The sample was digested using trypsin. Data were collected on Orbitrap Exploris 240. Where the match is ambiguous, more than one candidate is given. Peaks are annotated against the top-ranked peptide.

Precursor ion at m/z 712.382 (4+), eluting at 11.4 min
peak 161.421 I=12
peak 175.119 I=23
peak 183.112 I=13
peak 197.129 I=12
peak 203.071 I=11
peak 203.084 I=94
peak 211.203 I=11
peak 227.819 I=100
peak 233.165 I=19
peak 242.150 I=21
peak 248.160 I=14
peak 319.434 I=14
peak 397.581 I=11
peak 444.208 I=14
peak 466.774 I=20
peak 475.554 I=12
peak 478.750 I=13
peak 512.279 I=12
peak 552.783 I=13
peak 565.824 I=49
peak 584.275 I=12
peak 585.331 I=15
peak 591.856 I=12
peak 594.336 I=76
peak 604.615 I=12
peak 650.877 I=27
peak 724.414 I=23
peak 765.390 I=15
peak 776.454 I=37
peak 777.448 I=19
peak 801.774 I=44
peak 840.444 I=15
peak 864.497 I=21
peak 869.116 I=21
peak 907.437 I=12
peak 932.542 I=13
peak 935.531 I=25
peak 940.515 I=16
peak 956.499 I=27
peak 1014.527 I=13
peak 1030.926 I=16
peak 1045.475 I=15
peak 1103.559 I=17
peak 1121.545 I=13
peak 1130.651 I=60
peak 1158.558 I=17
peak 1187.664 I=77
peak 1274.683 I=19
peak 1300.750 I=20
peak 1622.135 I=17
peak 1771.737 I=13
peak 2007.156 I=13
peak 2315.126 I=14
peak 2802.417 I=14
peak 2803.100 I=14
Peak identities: y2 (248.160), y7 (776.454), y9 (932.542), y9^2+ (466.774), y11 (1130.651), y11^2+ (565.824), y12 (1187.664), y12^2+ (594.336), y13 (1300.750), y13^2+ (650.877), y14^2+ (724.414), y23^3+ (801.774), b3 (242.150), b5 (444.208), y12-H2O^2+ (585.331)
Candidate: AGLSDPNRPSGSFLFLGPTGVGKTELTK (high)
Formula: C127H204N34O40
Bond coverage: 9 of 27
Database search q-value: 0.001
Residues the ladder does not order: A1-L3, S4-D5, P6-L14, P18-T19, G20-V21, G22-L26, T27-K28